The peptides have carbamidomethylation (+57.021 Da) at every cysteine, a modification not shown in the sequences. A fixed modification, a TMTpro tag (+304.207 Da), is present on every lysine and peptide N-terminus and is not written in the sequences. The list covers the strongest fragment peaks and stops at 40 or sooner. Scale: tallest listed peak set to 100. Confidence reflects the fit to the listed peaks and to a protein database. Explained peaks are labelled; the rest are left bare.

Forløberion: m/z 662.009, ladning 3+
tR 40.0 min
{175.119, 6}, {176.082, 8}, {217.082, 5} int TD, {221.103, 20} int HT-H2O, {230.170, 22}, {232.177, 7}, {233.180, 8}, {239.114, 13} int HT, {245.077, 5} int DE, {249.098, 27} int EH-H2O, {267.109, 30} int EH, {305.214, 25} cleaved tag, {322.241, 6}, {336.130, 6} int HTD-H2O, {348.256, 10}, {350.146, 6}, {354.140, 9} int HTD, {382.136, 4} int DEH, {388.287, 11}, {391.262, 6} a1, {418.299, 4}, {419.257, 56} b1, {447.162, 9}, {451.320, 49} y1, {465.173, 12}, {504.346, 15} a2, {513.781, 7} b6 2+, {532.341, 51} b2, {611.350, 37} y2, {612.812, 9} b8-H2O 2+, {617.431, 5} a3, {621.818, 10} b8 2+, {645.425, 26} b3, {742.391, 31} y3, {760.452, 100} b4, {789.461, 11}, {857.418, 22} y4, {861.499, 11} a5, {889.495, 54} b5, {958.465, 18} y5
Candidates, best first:
1) NLLDEHTDMCK	confident, 99%
Modified residues: only the fixed ones | Elemental formula: C71[13C]14H140N18[15N]4O27S2 | Theoretical neutral mass: 1983.0051 Da | Intensity explained: 84% | Cleavages seen: 10 of 10 | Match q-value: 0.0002 | Precursor neutral mass: 1983.005 Da

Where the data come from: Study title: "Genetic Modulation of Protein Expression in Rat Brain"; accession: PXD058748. The sample was sourced from Rattus norvegicus. Conditions of this sample: material: whole brain. Protease for the digest: trypsin. The instrument was Orbitrap Fusion, and the fragmentation method was HCD.